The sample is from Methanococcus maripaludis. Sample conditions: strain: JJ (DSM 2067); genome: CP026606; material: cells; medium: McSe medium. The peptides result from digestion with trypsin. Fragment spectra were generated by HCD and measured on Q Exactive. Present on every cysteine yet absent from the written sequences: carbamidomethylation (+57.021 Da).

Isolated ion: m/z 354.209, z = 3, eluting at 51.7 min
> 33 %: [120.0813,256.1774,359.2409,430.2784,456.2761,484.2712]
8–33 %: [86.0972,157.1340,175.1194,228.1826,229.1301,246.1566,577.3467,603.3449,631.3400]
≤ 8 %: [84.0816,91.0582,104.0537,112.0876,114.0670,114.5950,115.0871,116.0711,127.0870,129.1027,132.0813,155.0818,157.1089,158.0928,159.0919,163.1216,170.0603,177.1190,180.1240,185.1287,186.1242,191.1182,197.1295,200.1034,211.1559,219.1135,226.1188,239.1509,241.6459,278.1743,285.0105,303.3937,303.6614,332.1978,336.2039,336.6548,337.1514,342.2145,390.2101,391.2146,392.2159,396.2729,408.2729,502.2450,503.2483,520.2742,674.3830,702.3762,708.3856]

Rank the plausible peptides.
RVPMFAIAR, probability 99%

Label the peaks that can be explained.
120.0813 = immonium F; 256.1774 = b2; 484.2712 = b4; 430.2784 = y4; 359.2409 = y3; 456.2761 = a4; 175.1194 = y1; 577.3467 = y5; 246.1566 = y2; 86.0972 = immonium L/I; 631.3400 = b5; 603.3449 = a5; 229.1301 = y2-NH3; 157.1340 = int. AI-CO; 228.1826 = a2; 158.0928 = y1-NH3; 177.1190 = b3++; 185.1287 = int. AI; 157.1089 = y1-H2O; 702.3762 = b6; 191.1182 = int. FA-CO; 219.1135 = int. FA; 674.3830 = a6; 112.0876 = immonium R-NH3; 180.1240 = y3++; 336.2039 = b3-NH3; 104.0537 = immonium M; 342.2145 = y3-NH3; 332.1978 = int. FAI; 197.1295 = int. VP; 708.3856 = y6; 239.1509 = b2-NH3